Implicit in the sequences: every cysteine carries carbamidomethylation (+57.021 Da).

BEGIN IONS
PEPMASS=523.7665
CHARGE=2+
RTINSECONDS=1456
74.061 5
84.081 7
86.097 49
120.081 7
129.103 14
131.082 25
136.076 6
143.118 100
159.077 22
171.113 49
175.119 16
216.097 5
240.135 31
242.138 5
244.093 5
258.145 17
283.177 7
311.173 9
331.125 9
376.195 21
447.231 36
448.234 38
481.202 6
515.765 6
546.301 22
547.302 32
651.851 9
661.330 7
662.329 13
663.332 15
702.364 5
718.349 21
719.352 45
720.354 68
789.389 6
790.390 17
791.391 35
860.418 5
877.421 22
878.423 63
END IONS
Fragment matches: {"175.119": "y1 +R", "376.195": "y4 +GSG", "447.231": "y5 +A", "546.301": "y6 +V", "661.330": "y7 +D", "718.349": "y8 +G", "789.389": "y9 +A", "171.113": "b2 +GL", "258.145": "b3 +S", "240.135": "b3-H2O", "311.173": "b4-H2O", "143.118": "a2", "131.082": "SA-CO internal", "159.077": "SA internal", "216.097": "SAG internal", "244.093": "AGD internal", "331.125": "SAGD internal", "86.097": "Imm-L/I"}
Best candidate: GLSAGDVAGSGR 99%
Modified residues: none
Monoisotopic mass: 1045.5152 Da
Explained intensity: 51%
Bond coverage: 8 of 11
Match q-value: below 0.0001
Observed mass: 1045.518 Da
Order taken from the database: G1-L2, G9-G11

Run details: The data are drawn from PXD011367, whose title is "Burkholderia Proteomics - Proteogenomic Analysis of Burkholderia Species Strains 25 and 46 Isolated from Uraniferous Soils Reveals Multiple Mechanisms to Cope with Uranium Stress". The sample was taken from Burkholderia sp. H5.7(2011). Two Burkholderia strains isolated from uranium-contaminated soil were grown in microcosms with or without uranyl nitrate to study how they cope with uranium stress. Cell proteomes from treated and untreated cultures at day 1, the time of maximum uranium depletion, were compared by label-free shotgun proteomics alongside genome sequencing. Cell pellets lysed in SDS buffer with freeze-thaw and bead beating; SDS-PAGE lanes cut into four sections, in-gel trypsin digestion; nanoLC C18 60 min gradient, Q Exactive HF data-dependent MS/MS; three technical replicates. Sample details: strain: SRS-46; genome: SAMN08567954; material: cells; treatment: untreated (no uranium); dose: 0 µM uranium; time: 1 day; medium: 4 M medium with 0.04% yeast extract. The digesting enzyme was trypsin.